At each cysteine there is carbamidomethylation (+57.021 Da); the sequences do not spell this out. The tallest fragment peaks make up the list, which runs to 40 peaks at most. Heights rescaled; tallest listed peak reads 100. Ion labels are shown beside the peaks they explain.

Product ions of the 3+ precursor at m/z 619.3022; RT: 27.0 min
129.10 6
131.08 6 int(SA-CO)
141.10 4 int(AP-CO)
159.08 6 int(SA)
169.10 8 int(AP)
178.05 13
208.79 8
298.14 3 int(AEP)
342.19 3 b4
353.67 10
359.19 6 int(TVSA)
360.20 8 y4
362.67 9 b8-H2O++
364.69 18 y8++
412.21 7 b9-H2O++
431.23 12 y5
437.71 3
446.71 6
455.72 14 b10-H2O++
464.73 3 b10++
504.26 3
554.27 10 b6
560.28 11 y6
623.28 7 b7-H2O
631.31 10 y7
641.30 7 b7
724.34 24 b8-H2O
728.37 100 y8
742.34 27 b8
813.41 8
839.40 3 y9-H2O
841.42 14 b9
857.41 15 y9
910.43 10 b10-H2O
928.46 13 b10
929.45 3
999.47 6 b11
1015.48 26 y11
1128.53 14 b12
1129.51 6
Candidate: RGGAPDSTVSAEPAEAGAGR
Match probability: 99%
Next best: none in contention
PTMs: none
Calculated monoisotopic mass: 1854.8820 Da
Mass error: +1.5 ppm
Bonds covered: 12 of 19
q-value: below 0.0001
Species: Amycolatopsis mediterranei
Measured neutral mass: 1854.885 Da

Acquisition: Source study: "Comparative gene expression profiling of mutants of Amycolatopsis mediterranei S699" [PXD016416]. Derived from Amycolatopsis mediterranei S699. Experimental condition: material: cells. Proteins were subjected to digestion with trypsin. Acquisition was done on Q Exactive.